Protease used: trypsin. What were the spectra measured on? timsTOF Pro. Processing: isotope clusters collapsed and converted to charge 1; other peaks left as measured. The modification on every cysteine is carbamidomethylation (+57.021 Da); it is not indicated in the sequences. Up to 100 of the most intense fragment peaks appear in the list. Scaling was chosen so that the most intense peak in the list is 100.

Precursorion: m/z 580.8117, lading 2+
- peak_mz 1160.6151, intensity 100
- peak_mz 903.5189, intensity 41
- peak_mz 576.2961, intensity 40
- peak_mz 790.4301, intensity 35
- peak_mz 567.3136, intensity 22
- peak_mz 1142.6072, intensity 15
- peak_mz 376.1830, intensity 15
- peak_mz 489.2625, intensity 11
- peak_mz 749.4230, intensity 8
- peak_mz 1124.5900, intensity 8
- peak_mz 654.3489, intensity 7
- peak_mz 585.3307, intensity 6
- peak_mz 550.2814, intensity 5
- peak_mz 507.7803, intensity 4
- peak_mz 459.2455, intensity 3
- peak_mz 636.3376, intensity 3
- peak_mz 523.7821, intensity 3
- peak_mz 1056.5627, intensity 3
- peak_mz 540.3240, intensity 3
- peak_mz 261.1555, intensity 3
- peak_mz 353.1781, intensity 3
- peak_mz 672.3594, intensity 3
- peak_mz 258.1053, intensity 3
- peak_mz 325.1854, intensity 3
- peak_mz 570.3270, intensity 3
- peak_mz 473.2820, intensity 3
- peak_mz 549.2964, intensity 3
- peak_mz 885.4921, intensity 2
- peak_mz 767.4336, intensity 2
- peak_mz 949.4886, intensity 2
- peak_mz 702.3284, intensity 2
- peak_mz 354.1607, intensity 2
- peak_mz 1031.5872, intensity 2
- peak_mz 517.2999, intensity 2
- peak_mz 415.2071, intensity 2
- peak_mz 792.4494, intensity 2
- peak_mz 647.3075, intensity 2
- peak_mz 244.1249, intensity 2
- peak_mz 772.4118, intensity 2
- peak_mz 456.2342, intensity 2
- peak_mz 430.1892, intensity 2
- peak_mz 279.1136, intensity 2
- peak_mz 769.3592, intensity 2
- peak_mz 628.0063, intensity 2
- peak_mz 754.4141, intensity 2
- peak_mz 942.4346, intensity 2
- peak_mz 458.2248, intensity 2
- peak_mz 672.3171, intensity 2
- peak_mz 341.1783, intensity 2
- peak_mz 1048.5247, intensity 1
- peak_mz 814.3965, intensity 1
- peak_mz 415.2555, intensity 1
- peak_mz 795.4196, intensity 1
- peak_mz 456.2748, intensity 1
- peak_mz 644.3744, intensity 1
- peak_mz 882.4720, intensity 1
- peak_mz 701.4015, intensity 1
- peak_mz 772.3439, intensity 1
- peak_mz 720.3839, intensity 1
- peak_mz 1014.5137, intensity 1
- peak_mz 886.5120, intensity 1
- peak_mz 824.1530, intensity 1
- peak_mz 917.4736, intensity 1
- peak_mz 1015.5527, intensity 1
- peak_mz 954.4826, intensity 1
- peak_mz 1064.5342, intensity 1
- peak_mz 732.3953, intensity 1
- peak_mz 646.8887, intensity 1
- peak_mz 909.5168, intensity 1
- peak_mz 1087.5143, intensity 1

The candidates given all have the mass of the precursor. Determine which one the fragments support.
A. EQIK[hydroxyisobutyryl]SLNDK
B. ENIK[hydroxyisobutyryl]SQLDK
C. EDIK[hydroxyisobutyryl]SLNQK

A

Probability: 90%
Assignments:
mz,ion
376.1830,y3+
489.2625,y4+
576.2961,y5+
790.4301,y6+
903.5189,y7+
1031.5872,y8+
258.1053,b2+
585.3307,b4+
672.3594,b5+
1014.5137,b8+
244.1249,y2-H2O+
772.4118,y6-H2O+
885.4921,y7-H2O+
507.7803,y8-NH3++
353.1781,b3-H2O+
354.1607,b3-NH3+
567.3136,b4-H2O+
654.3489,b5-H2O+
767.4336,b6-H2O+
882.4720,b7-NH3+
1160.6151,p+
415.2555,int IK[hydroxyisobutyryl]S